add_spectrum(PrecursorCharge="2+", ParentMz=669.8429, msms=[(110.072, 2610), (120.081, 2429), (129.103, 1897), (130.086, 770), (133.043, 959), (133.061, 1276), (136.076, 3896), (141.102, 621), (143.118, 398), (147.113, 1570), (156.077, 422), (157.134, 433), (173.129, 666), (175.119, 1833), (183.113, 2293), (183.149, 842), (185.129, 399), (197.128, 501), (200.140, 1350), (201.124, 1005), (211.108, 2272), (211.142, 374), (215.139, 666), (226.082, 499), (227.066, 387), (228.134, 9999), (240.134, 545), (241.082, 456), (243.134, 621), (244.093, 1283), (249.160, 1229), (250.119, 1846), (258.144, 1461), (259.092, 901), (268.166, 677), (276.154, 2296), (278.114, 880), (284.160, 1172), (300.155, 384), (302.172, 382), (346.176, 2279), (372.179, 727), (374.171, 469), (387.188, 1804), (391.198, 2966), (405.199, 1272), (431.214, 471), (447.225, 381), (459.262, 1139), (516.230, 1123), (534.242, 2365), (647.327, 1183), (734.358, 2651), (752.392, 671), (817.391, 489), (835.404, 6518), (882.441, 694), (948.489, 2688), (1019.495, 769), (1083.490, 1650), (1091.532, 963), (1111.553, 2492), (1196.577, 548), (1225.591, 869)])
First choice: INYLTSIEEEK - 99%
PTMs: none
Chemical formula: C59H95N13O22
Calculated mass: 1337.6715 Da
Intensity explained: 71%
Cleavages seen: 10 of 10
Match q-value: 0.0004
Residues the ladder does not order: none
Peak annotations: 129.10 [y(1)-H2O], 130.09 [y(1)-NH3], 136.08 [imm Y], 147.11 [y(1)], 173.13 [internal-SI-CO], 183.11 [internal-SI-H2O], 197.13 [internal-LT-H2O], 200.14 [a(2)], 201.12 [internal-SI], 211.11 [b(2)-NH3], 215.14 [internal-LT], 228.13 [b(2)], 241.08 [internal-EE-H2O], 243.13 [internal-IE], 250.12 [internal-NY-CO], 258.14 [y(2)-H2O], 259.09 [internal-EE], 276.15 [y(2)], 278.11 [internal-NY], 284.16 [internal-LTS-H2O], 302.17 [internal-LTS], 372.18 [internal-IEE], 374.17 [b(3)-NH3], 387.19 [y(3)-H2O], 391.20 [b(3)], 405.20 [y(3)], 431.21 [internal-TSIE], 516.23 [y(4)-H2O], 534.24 [y(4)], 647.33 [y(5)], 734.36 [y(6)], 817.39 [y(7)-H2O], 835.40 [y(7)], 948.49 [y(8)], 1111.55 [y(9)], 1225.59 [y(10)]

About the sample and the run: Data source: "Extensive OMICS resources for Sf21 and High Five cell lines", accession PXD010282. The study's record names Spodoptera frugiperda and Trichoplusia ni. The sample: strain: Sf21; material: cells; extract: tryptic peptides, high pH reversed-phase prefractionated; method: MaxQuant Andromeda peak list, HCD FTMS. Cleavage enzyme: trypsin. Processing: isotope clusters collapsed and converted to charge 1; other peaks left as measured.